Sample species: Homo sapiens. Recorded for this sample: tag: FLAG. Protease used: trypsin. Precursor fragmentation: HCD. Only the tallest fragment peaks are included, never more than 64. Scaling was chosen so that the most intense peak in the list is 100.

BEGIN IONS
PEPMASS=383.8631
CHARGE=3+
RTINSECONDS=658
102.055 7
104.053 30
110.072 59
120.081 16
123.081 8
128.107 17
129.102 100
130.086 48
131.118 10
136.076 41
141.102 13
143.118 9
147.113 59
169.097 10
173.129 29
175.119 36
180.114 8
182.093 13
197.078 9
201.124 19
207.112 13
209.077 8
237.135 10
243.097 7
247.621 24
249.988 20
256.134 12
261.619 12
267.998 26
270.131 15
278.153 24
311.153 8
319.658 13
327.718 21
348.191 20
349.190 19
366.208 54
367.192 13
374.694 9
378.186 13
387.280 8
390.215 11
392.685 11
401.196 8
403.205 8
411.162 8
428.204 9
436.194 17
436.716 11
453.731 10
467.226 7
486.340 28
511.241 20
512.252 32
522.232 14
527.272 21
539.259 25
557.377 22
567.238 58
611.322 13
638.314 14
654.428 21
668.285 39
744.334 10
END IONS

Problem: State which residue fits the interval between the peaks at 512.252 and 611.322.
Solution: The distance between the peaks is 99.070, which fits the residue mass of valine (V), 99.068.

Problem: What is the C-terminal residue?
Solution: Lysine, K.

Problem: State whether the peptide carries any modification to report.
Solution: No modification to report.

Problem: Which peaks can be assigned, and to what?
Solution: 147.113 is y1, 278.153 is y2, 349.190 is y3, 512.252 is y4, 611.322 is y5, 374.694 is y6^2, 403.205 is y7^2, 453.731 is y8^2, 511.241 is y9^2, 539.259 is b5, 270.131 is b5^2, 401.196 is b7^2, 436.716 is b8^2, 129.102 is y1-H2O, 130.086 is y1-NH3, 522.232 is b5-NH3, 261.619 is b5-NH3^2, 311.153 is b6-NH3^2, 392.685 is b7-NH3^2, 428.204 is b8-NH3^2, 378.186 is parent-NH3^3, 411.162 is internal DTGH, 104.053 is Imm-M, 110.072 is Imm-H, 136.076 is Imm-Y

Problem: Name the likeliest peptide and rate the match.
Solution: KDTGHVYAMK
Posterior probability: 99%
Other candidates: none

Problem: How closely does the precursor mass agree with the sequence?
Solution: Theoretical m/z 383.8622; mass error +2.3 ppm.

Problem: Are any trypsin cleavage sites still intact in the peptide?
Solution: The missed-cleavage count is 1, with no cut after K1.